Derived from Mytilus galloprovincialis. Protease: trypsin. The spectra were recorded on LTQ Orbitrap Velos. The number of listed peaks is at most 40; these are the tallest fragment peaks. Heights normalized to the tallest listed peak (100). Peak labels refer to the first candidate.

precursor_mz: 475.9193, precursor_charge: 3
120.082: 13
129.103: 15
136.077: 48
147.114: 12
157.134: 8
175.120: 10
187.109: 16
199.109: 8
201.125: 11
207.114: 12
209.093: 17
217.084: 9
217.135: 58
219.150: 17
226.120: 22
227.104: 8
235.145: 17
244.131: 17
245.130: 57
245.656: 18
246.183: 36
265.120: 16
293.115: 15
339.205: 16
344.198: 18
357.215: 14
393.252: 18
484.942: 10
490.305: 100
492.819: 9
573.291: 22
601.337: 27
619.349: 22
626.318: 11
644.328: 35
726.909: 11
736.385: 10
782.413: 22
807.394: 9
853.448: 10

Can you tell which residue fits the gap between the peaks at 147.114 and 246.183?
A residue mass of 99.068, that of valine (V), matches the observed gap of 99.069.

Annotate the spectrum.
y1	147.114
y2	246.183
y3	393.252
y4	490.305
y4(2+)	245.656
y5	619.349
y6	782.413
y7	853.448
b2	244.131
b3	357.215
b5	573.291
b6	644.328
b7	807.394
y1-H2O	129.103
y5-H2O	601.337
b2-H2O	226.120
b2-NH3	227.104
b3-H2O	339.205
b6-H2O	626.318
internal-LS	201.125
internal-SE	217.084
internal-PF-CO	217.135
internal-PF	245.130
internal-YE-CO	265.120
internal-YE	293.115
internal-PFV	344.198
imm. F	120.082
imm. Y	136.077

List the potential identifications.
DKLSEAYEPFVK (confidence 99%)

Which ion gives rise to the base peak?
m/z 490.305 is labelled y4, which refers to the last 4 residues (PFVK), charge 1+.